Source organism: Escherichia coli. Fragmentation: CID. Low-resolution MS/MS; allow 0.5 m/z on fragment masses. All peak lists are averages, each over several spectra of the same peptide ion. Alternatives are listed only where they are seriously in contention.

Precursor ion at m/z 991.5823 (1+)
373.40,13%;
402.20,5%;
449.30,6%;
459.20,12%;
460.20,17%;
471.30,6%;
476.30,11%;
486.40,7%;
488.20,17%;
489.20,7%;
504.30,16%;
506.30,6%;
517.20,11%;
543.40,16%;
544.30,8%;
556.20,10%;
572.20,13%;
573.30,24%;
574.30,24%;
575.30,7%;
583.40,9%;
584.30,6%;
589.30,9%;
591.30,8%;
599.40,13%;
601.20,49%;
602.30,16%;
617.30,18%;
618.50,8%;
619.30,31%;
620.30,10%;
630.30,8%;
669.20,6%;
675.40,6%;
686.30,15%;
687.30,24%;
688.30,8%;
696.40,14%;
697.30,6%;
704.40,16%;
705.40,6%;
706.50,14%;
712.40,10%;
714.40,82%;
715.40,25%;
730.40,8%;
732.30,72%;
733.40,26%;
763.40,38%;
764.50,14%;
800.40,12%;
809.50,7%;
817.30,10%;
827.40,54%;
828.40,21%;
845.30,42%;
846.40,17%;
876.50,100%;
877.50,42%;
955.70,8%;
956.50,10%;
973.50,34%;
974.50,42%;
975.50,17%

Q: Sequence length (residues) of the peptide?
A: Number of residues: 9.

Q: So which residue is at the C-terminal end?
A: K, lysine.

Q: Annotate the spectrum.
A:
y8: 876.50
b7-18: 714.40
b7: 732.30
b8-18: 827.40
b6-18: 601.20
parent-17: 974.50
b8: 845.30
y8+i: 877.50
y7: 763.40
parent-18: 973.50
b6: 619.30
b7+i: 733.40
b7-18+i: 715.40
b8-18+i: 828.40
b8+i: 846.40
b5-18: 488.20
y5: 543.40
b6-18+i: 602.30
y7+i: 764.50
b6+i: 620.30
b5-18+i: 489.20

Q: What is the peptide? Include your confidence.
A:
1. DLGYGLLLK | 99%

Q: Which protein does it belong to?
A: Cytochrome bd-I ubiquinol oxidase subunit 1 (cydA, P0ABJ9), residues 350 to 358.

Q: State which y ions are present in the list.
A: y5, y7 and y8.

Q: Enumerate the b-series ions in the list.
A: b6, b7 and b8.